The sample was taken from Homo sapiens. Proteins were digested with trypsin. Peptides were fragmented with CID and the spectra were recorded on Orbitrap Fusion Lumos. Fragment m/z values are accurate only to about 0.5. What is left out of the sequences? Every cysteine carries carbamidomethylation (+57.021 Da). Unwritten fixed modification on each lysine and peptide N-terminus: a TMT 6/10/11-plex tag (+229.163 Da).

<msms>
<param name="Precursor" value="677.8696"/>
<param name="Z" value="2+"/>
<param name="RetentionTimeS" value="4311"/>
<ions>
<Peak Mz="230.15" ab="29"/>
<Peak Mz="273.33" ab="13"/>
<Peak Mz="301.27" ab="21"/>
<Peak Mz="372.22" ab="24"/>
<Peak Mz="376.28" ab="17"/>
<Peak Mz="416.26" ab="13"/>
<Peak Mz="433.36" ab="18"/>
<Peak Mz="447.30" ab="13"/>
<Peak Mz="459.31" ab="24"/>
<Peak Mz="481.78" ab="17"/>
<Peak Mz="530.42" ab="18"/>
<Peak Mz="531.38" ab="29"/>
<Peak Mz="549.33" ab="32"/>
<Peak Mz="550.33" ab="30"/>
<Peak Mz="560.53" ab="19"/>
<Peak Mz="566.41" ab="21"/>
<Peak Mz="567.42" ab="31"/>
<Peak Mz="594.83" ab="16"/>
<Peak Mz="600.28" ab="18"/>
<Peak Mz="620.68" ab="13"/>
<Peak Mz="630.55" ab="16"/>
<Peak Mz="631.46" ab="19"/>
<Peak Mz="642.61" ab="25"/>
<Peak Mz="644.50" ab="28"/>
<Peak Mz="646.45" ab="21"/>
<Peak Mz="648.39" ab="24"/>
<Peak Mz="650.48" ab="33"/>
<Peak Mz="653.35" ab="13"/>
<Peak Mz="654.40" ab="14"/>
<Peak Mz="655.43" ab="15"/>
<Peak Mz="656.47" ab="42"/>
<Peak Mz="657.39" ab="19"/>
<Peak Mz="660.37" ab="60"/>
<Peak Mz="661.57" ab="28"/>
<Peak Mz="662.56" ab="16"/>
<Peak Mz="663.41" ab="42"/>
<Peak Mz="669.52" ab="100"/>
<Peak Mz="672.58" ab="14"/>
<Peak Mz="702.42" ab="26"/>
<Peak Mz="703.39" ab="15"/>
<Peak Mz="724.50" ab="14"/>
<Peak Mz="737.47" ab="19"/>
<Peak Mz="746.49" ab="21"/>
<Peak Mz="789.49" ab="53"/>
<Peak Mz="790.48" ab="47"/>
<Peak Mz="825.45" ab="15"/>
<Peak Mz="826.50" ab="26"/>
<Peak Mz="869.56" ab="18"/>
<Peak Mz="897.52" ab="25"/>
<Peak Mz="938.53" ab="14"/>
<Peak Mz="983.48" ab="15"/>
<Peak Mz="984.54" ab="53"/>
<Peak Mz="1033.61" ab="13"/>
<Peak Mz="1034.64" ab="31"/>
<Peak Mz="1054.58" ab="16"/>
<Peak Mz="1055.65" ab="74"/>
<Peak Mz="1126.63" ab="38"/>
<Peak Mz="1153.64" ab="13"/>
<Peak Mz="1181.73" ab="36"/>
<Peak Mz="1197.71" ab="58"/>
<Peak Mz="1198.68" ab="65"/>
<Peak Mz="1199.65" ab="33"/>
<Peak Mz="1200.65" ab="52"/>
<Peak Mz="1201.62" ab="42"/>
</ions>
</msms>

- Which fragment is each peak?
  y4: 566.41
y5 +S: 653.35
y6 +A: 724.50
y7 +T: 825.45
y9 +SA: 983.48
y10 +A: 1054.58
b1 +A: 301.27
b2 +A: 372.22
b3 +S: 459.31
b4 +A: 530.42
b5 +T: 631.46
b6 +A: 702.42
b7 +S: 789.49
b9 +PF: 1033.61
a1: 273.33
b6 isotope: 703.39

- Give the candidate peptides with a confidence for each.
  1) AASATASPFFR (prob. 0.99)

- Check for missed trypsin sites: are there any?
  The peptide contains none.